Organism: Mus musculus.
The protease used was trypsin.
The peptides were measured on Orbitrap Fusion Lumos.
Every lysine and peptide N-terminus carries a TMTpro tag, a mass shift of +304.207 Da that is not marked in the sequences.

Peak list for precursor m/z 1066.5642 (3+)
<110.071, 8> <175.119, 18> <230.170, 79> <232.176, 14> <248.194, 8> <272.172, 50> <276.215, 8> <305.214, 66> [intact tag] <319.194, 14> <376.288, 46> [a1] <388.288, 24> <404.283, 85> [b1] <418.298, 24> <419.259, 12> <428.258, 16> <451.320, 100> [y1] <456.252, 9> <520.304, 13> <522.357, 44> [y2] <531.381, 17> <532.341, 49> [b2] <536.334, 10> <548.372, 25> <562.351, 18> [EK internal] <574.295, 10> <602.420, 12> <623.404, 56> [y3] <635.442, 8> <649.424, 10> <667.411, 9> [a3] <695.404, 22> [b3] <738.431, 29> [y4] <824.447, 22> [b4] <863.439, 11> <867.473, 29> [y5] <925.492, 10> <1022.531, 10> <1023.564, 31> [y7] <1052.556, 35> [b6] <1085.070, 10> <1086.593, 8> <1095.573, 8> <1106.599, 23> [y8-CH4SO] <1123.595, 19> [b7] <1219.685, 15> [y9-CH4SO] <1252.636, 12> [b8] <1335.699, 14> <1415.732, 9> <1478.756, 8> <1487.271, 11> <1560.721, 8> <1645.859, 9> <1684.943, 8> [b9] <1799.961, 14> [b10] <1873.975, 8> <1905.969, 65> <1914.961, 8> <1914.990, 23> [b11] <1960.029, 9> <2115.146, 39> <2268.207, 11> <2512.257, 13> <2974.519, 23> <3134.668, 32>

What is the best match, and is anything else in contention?
VQYEEVAEKDDLM(ox)GVEDTAK (confidence 99%)

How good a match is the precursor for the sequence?
Using the theoretical m/z of 1066.5616, one obtains an error of +2.4 ppm.

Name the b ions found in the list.
b1, b2, b3, b4, b6, b7, b8, b9, b10 and b11.

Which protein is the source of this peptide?
Vacuolar protein sorting-associated protein 52 homolog (Vps52, Q8C754), residues 310 to 329.

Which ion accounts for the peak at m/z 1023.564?
m/z 1023.564 is y7: the last 7 residues (GVEDTAK), charge 1+.